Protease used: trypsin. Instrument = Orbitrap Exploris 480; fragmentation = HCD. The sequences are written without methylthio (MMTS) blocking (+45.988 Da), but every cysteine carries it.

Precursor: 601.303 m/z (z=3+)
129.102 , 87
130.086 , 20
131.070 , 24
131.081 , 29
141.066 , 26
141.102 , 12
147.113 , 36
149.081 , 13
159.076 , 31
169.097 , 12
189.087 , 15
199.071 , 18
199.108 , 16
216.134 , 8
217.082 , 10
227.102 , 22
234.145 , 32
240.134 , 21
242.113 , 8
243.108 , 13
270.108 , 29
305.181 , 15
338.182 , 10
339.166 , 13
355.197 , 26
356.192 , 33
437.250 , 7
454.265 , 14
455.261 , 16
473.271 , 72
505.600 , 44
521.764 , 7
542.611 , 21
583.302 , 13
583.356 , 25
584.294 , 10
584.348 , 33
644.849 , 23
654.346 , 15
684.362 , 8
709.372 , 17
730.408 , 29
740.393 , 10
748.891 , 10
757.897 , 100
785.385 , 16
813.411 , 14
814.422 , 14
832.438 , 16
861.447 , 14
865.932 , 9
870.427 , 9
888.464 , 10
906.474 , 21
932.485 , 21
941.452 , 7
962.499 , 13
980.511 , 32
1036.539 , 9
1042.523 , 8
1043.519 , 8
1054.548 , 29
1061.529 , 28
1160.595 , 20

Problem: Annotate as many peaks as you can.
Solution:
mz,ion
757.897,y14²⁺
129.102,y1-H2O
473.271,y5
505.600,y14³⁺
147.113,y1
234.145,y2
159.076,b2
131.081,a2
270.108,b3-H2O
730.408,y7
1061.529,y10
355.197,internal PEK
141.066,b2-H2O
644.849,y12²⁺
227.102,internal EP
240.134,internal PAA
932.485,y9
130.086,y1-NH3
1160.595,y11
199.071,internal SE-H2O
709.372,y13²⁺
455.261,y5-H2O
199.108,internal EP-CO
189.087,internal SE-CO
654.346,internal PEKVEA
305.181,y3
454.265,internal PEKV
861.447,y8
813.411,y15-H2O²⁺
141.102,internal PA-CO
169.097,internal PA
748.891,y14-H2O²⁺
217.082,internal SE
870.427,b8
865.932,y16²⁺
1043.519,y10-H2O
216.134,y2-H2O
941.452,b9

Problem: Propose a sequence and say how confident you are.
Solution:
1. ASEPEKVEAMKEPAASK (prob. 99%)